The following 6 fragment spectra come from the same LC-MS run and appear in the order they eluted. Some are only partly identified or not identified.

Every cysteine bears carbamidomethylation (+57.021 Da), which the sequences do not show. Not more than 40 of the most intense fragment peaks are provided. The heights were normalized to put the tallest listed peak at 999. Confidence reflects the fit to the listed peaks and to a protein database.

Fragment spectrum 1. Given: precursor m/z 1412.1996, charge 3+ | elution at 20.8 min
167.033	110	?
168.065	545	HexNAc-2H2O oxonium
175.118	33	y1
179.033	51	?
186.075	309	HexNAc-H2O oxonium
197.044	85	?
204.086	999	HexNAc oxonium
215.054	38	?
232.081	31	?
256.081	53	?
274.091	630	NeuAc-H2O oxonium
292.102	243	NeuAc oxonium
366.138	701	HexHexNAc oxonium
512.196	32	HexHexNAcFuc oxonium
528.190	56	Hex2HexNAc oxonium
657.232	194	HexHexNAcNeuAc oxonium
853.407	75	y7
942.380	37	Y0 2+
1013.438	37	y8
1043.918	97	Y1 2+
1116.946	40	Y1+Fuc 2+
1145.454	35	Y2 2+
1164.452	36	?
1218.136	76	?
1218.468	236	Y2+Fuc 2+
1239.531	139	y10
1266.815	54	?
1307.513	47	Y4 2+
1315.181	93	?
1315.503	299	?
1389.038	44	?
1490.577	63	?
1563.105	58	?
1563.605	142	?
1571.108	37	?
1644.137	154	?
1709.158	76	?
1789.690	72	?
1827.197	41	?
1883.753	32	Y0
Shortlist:
- GPN(HexNAc4Hex5Fuc1NeuAc2)CSEPECPGNCHLR [0.90]
Mass error: -1.0 ppm

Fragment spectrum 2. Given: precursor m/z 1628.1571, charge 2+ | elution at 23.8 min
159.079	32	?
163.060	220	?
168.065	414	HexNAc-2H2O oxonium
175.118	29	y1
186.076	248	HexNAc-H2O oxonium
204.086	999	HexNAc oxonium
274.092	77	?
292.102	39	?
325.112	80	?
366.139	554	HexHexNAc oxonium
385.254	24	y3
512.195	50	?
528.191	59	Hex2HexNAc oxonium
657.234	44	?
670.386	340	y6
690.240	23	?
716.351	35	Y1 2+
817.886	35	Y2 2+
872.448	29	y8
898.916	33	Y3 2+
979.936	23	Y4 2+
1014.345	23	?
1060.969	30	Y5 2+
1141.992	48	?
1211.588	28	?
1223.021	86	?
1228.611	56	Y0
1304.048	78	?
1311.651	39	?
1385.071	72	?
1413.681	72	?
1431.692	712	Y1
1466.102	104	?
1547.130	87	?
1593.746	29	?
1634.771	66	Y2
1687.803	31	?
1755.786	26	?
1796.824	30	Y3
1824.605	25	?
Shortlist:
- ENISDPTSPLR plus an N-glycan near 2027 Da; its composition is open [0.90]

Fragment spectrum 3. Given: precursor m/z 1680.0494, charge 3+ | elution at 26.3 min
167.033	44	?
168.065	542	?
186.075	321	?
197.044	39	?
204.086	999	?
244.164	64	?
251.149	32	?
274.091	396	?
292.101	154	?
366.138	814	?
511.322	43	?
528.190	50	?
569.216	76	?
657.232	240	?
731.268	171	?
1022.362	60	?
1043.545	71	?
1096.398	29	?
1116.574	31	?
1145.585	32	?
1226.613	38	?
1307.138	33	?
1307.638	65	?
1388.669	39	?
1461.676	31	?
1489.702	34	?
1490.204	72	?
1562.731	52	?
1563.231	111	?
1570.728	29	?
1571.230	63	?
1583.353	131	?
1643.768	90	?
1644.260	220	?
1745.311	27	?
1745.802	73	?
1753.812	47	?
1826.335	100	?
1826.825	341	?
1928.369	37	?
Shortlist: no confident match

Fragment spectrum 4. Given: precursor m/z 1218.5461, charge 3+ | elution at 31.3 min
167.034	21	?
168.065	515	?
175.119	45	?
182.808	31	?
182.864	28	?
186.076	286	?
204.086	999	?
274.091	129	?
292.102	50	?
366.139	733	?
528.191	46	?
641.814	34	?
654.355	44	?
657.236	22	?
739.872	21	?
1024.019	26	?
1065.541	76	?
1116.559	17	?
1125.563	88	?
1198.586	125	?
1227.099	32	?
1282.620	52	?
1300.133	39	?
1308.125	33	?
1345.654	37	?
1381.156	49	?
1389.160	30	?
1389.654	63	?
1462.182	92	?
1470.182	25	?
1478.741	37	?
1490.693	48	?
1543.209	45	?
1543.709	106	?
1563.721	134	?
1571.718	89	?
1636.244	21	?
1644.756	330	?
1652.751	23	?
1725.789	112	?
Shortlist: no reliable match

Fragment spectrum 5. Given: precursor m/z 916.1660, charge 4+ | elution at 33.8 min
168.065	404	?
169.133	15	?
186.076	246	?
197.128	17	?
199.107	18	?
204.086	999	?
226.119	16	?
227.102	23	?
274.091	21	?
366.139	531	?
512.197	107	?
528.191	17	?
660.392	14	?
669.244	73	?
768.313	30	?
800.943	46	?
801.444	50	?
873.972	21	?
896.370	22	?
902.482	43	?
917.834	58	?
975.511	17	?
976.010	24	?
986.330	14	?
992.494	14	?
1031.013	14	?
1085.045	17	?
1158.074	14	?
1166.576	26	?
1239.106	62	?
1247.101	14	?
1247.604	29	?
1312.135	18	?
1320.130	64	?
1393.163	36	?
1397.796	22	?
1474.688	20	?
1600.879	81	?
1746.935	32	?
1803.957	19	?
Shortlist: unidentified

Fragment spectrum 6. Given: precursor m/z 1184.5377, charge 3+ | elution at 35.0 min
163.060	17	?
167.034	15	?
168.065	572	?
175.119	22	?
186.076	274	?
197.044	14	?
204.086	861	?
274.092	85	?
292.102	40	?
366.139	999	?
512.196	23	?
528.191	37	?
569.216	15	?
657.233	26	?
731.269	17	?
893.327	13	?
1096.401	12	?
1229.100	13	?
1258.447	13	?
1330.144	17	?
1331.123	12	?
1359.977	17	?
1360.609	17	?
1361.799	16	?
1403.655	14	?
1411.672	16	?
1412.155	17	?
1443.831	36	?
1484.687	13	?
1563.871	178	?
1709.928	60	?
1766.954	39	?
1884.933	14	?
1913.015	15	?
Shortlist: unassigned

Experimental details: Proteins were subjected to digestion with trypsin. Peptides were fragmented with HCD.